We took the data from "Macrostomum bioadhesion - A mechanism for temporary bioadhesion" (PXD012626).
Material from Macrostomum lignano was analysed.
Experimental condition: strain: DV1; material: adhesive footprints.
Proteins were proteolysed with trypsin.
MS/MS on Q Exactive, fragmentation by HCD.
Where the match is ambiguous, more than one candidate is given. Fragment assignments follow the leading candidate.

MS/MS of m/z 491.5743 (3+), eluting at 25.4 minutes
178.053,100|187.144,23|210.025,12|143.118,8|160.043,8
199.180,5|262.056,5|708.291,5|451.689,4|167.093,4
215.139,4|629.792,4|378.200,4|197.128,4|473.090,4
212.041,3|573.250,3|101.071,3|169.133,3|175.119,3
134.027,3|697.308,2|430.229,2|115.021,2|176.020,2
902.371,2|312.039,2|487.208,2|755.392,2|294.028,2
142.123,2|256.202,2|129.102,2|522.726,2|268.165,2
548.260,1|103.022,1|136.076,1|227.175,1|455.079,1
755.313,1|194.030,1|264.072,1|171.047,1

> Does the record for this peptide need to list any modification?
Yes, as follows: carbamidomethylation on H7, carbamidomethylation on C8 and carbamidomethylation on C10.

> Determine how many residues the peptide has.
12 residues long.

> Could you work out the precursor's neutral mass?
From (m/z − 1.00728) × 3 we get 1471.701 Da.

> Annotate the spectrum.
175.119 y1, 187.144 a2, 197.128 b2-H2O, 215.139 b2, 451.689 y6^2, 487.208 y7^2, 522.726 y8^2, 548.260 y4, 573.250 y9^2, 629.792 y10^2, 708.291 y5, 902.371 y6

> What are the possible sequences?
TILTAAH[Carbamidomethyl]C[Carbamidomethyl]VC[Carbamidomethyl]NR
Conf.: probable
Lower-ranked matches: nothing close

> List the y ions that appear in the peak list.
y1, y4, y5, y6, y7, y8, y9 and y10.

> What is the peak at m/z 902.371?
The identity of the m/z 902.371 peak is y6: the last 6 residues (HCVCNR), charge 1+.

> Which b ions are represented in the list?
b2.

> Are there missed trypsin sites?
Missed cleavages: none.